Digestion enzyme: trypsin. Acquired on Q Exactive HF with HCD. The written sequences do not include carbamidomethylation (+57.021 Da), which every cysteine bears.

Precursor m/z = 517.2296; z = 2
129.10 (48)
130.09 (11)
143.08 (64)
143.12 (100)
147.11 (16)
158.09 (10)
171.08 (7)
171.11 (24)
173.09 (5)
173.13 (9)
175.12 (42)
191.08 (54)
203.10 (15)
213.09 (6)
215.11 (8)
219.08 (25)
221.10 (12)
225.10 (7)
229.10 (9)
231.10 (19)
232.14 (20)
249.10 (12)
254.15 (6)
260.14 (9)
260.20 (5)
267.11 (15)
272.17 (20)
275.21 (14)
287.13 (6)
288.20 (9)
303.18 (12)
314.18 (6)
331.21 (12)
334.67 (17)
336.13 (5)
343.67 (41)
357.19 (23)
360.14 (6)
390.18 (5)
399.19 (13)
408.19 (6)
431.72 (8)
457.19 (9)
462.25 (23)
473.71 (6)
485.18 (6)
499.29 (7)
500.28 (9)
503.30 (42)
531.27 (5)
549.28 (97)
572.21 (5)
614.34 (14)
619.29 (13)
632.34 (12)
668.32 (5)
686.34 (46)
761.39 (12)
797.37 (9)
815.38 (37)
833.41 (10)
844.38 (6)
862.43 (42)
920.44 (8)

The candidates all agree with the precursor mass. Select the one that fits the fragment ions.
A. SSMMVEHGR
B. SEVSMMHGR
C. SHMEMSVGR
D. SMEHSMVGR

D. Compare the matched b and y ions: 3 for A, 3 for B, 7 for C and 13 for D.

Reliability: 0.99
Identified fragments: y(1)-NH3 = 158.09 | y(1) = 175.12 | a(2) = 191.08 | y(2)-NH3 = 215.11 | b(2) = 219.08 | int(HS) = 225.10 | y(2) = 232.14 | int(EH-H2O) = 249.10 | int(EH) = 267.11 | y(3)-NH3 = 314.18 | y(3) = 331.21 | y(6)-H2O^2 = 334.67 | y(6)^2 = 343.67 | y(7)-H2O^2 = 399.19 | y(7)^2 = 408.19 | a(4) = 457.19 | y(4) = 462.25 | y(8)^2 = 473.71 | b(4) = 485.18 | y(5)-H2O = 531.27 | y(5) = 549.28 | b(5) = 572.21 | y(6)-H2O = 668.32 | y(6) = 686.34 | y(7)-H2O = 797.37 | y(7) = 815.38